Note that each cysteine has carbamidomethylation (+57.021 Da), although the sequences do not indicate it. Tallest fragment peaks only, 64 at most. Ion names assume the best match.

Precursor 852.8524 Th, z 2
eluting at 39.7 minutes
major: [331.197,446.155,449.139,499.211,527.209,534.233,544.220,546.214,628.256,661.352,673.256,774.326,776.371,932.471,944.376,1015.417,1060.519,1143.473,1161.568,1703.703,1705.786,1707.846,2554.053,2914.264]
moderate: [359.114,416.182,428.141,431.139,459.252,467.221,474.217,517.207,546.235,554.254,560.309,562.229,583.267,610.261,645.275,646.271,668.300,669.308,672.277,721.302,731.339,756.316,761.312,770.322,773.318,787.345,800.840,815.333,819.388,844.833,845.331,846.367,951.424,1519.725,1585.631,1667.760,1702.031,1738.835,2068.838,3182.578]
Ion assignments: [(431.14, "b4-H2O"), (449.14, "b4"), (467.22, "y3"), (499.21, "y8-H2O^2+"), (534.23, "a5"), (544.22, "b5-H2O"), (554.25, "y4"), (562.23, "b5"), (668.30, "y5"), (672.28, "b6-H2O"), (673.26, "b6-NH3"), (761.31, "b7"), (815.33, "y6"), (944.38, "y7"), (1015.42, "y8"), (1143.47, "y9")]
Suggested sequence: SCNSLQAEM[Oxidation]NSYER [0.99]
Molecular formula: C66H105N21O28S2; Explained intensity: 30%; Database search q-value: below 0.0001; Source protein: ATP-binding cassette transporter abc4 (abc4, Q9P7V2); Neutral mass: 1703.690 Da; Order not shown by the fragments: S1-S4, Y12-R14

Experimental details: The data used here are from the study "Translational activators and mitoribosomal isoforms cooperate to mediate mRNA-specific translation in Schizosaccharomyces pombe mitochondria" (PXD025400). The sample under study is from Schizosaccharomyces pombe 927. Experimental condition: material: mitochondria; extract: anti-cMyc immunoprecipitate. Digestion was done with trypsin. Mass spectrometer used: timsTOF Pro.